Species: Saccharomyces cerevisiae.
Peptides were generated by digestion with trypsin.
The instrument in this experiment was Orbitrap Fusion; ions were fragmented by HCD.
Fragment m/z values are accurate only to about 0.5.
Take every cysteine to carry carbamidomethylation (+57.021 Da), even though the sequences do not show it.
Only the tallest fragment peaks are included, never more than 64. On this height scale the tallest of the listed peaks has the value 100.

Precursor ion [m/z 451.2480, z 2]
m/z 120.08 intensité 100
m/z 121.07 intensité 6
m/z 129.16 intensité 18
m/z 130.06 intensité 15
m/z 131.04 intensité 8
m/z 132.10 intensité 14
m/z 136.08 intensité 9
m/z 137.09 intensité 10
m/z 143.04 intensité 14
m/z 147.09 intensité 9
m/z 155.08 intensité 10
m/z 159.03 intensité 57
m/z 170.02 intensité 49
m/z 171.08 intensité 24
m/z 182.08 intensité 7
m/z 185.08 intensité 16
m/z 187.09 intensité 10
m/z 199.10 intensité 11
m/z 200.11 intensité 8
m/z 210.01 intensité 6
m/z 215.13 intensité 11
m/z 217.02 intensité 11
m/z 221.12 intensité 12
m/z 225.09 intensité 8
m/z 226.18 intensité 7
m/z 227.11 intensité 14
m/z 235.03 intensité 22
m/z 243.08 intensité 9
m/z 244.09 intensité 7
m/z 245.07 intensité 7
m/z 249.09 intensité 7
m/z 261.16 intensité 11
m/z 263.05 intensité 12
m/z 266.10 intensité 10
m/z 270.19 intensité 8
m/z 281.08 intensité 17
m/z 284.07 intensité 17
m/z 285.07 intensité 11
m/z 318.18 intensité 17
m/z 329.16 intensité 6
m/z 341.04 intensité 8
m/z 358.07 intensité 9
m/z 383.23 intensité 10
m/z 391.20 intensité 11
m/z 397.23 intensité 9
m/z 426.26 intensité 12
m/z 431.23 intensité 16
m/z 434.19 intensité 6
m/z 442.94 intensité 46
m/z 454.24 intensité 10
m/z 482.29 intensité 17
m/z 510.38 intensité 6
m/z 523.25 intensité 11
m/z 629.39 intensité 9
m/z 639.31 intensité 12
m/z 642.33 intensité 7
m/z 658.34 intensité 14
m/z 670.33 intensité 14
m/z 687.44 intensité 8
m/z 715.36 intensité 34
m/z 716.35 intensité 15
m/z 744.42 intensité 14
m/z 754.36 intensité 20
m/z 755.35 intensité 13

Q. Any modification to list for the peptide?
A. None to report.

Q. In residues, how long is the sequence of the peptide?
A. 9 amino acid residues.

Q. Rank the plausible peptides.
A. WGGGILGNK (confidence 99%)

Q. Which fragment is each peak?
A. 147.09: y1; 243.08: y2-18; 261.16: y2; 318.18: y3; 358.07: b4; 431.23: y4; 658.34: y7; 715.36: y8; 716.35: y8 13C

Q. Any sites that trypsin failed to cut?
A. The peptide contains none.

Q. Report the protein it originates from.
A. Large ribosomal subunit protein eL8A (RPL8A, P17076), residues 233 to 241 (not unique: other genes encoding it, 1).

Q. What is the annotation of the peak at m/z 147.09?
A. That's y1 at m/z 147.09, in other words the last residue (K), charge 1+.